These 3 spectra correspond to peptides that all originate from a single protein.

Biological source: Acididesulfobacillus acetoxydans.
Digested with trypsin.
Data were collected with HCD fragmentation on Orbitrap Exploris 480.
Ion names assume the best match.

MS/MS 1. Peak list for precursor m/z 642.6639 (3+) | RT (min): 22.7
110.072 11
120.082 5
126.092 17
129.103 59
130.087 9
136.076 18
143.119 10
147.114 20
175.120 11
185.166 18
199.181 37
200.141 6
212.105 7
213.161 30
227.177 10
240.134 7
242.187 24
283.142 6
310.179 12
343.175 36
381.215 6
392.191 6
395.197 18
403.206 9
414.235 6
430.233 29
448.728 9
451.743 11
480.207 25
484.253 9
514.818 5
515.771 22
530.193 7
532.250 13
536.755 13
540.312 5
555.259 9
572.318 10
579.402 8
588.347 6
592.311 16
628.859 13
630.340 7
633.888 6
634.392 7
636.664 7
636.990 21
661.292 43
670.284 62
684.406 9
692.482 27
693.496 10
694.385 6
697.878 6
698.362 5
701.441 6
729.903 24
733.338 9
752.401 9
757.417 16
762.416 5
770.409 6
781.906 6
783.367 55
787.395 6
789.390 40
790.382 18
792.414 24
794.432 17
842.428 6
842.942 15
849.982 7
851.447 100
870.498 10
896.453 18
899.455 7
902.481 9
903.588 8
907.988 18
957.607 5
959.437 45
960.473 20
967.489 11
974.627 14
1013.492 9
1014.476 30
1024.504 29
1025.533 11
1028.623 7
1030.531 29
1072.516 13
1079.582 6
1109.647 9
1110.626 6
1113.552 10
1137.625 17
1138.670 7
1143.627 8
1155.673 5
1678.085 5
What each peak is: y1+ (175.120); b4-NH3++ (212.105); b3+ (343.175); b7++ (392.191); y7++ (395.197); y4+ (403.206); b8++ (448.728); y8++ (451.743); b9++ (484.253); y10++ (515.771); y5+ (532.250); b5+ (555.259); y11++ (572.318); y12++ (628.859); parent-H2O+++ (636.664); parent-NH3+++ (636.990); y6+ (661.292); b6+ (670.284); b13++ (697.878); b7+ (783.367); y7+ (789.390); y15++ (792.414); b8+ (896.453); y8+ (902.481); b9+ (967.489); y10-NH3+ (1013.492); b10+ (1024.504); y10+ (1030.531); y11+ (1143.627)
Top hit: RADPDDLLAGIKEENGGR
Probability: 99%
Probably mixed in: RVLPILPNAYK (2+), giving y1+ (147.114); y2+ (310.179); y3+ (381.215); b5+ (579.402); y5+ (592.311); b6+ (692.482); b8+ (903.588); b9+ (974.627); y9+ (1028.623)

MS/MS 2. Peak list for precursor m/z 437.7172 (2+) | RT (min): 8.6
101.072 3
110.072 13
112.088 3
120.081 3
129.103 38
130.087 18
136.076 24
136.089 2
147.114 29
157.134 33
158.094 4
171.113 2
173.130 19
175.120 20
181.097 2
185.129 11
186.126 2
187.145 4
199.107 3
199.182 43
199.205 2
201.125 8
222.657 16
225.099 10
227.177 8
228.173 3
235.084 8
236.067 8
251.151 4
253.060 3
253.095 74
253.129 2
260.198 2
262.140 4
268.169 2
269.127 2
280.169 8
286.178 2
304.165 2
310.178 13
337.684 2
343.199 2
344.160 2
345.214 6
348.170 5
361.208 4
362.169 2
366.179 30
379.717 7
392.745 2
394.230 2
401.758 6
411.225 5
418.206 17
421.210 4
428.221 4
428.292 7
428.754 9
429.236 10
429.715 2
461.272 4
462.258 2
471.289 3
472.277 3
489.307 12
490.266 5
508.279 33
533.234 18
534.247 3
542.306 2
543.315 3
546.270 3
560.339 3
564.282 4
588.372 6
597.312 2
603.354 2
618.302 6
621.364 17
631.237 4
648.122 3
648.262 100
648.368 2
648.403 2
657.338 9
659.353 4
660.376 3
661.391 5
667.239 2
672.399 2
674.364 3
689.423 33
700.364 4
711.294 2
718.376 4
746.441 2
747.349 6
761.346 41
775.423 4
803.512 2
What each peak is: R-NH3 immonium (112.088); y1-NH3+ (158.094); y1+ (175.120); a2+ (199.182); b2+ (227.177); y2+ (304.165); y3+ (418.206); y4+ (533.234); y5-NH3+ (631.237); y5+ (648.262); y6+ (761.346)
Top hit: LLDDNER
Probability: 99%
Probably mixed in: DHIPTYK (2+), giving y1+ (147.114); b2+ (253.095); y2+ (310.178); b3+ (366.179); y3+ (411.225); y4+ (508.279); b5+ (564.282); y5+ (621.364)

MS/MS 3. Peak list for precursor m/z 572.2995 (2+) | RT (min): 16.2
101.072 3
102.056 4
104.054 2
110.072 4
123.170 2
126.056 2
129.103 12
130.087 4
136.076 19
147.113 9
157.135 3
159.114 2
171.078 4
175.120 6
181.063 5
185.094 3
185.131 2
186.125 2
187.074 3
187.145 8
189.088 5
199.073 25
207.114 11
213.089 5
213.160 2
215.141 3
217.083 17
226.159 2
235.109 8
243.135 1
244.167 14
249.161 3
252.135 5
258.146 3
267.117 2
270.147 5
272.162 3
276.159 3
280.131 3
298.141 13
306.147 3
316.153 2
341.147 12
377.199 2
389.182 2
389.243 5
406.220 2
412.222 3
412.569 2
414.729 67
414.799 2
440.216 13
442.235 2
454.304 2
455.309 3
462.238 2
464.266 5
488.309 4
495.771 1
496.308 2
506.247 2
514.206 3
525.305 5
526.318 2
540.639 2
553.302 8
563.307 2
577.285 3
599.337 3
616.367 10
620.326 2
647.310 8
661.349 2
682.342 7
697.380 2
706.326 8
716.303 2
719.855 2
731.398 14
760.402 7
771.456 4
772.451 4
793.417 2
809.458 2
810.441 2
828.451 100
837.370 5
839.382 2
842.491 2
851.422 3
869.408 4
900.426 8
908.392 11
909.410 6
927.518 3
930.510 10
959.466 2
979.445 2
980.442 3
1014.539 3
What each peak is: Q immonium (101.072); a1+ (102.056); y1-H2O+ (129.103); y1-NH3+ (130.087); y1+ (147.113); PD-CO internal (185.094); a2+ (189.088); b2-H2O+ (199.073); PD internal (213.089); VL internal (213.160); LE-CO internal (215.141); b2+ (217.083); LE internal (243.135); y2-H2O+ (258.146); y2+ (276.159); b3-H2O+ (298.141); b3+ (316.153); PDQ internal (341.147); y3+ (389.243); y7-NH3++ (406.220); y7++ (414.729); VPDQ internal (440.216); y8++ (464.266); y4+ (488.309); PDQVL internal (553.302); parent-H2O++ (563.307); y5-NH3+ (599.337); y5+ (616.367); PDQVLE internal (682.342); y6+ (731.398); y7-H2O+ (810.441); y7+ (828.451); b8-NH3+ (851.422); y8+ (927.518); b9-NH3+ (980.442); y9+ (1014.539)
Top hit: ESVPDQVLEK
Probability: 99%
Probably mixed in: YAAMEAEMAR (2+), giving y1+ (175.120); b2+ (235.109); b3+ (306.147); y3+ (377.199); y6+ (706.326); y9+ (979.445)

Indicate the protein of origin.
histidine kinase (DEACI_0998, A0A8S0Y274).

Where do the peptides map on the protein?
RADPDDLLAGIKEENGGR (6-23), ESVPDQVLEK (163-172), LLDDNER (569-575).

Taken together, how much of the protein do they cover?
In residues: 35 of 905, or 4%.